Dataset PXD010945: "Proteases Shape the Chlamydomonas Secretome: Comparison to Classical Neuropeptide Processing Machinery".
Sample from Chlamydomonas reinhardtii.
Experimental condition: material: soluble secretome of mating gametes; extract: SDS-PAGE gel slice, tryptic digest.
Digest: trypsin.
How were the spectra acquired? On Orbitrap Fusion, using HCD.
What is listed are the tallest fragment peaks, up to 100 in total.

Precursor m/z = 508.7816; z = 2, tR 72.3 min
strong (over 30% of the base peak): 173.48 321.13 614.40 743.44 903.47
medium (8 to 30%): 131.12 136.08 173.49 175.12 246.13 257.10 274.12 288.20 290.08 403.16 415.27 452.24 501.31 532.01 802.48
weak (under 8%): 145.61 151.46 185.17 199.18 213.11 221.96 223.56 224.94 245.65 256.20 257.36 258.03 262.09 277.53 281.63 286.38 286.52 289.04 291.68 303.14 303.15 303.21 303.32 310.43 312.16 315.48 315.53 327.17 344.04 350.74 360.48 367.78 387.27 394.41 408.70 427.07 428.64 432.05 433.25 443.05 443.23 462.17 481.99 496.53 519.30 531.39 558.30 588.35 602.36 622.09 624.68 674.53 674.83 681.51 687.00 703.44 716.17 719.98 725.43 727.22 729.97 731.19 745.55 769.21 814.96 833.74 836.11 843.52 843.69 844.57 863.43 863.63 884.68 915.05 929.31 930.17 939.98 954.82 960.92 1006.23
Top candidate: LC(cam)ELNVLR
Confidence: 99%
Mods: carbamidomethylation on C2; Precursor mass error: +0.2 ppm; Cleavages seen: 7 of 7; Observed mass: 1015.549 Da; Order taken from the database: none
Peaks accounted for: y1 = 175.12, y2 = 288.20, y3 = 387.27, y4 = 501.31, y5 = 614.40, y6 = 743.44, y7 = 903.47, y7++ = 452.24, b2 = 274.12, b3 = 403.16, y6-H2O = 725.43, y7-H2O++ = 443.23, a2 = 246.13